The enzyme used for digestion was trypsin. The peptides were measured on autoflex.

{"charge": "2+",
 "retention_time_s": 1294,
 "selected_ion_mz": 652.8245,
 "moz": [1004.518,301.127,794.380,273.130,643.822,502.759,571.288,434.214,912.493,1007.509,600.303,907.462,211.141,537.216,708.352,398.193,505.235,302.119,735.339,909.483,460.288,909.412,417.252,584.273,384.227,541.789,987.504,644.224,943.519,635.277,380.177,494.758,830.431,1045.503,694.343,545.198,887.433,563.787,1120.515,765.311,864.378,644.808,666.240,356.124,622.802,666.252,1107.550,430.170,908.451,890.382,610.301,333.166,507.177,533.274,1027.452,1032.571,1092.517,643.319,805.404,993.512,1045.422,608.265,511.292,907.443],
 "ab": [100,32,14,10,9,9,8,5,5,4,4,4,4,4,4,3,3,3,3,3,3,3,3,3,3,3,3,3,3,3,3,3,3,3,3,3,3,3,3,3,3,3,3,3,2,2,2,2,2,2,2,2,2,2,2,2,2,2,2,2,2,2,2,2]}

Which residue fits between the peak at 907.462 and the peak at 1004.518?
That is a gap of 97.056, so it matches proline (P) (residue mass 97.053).

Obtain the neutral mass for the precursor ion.
That works out to 1303.634 Da: (m/z − 1.00728) × 2.

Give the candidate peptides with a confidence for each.
  YHPLSSC[+57.0215]LTAR	firm, 99%

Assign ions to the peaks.
211.14 → int PL
273.13 → a2
301.13 → b2
380.18 → b3-H2O
460.29 → y4
502.76 → y9 2+
571.29 → y10 2+
643.82 → precursor-H2O 2+
794.38 → y7
907.46 → y8
987.50 → y9-NH3
1004.52 → y9

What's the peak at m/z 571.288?
m/z 571.288 is labelled y10 2+, which refers to the last 10 residues (HPLSSCLTAR), charge 2+.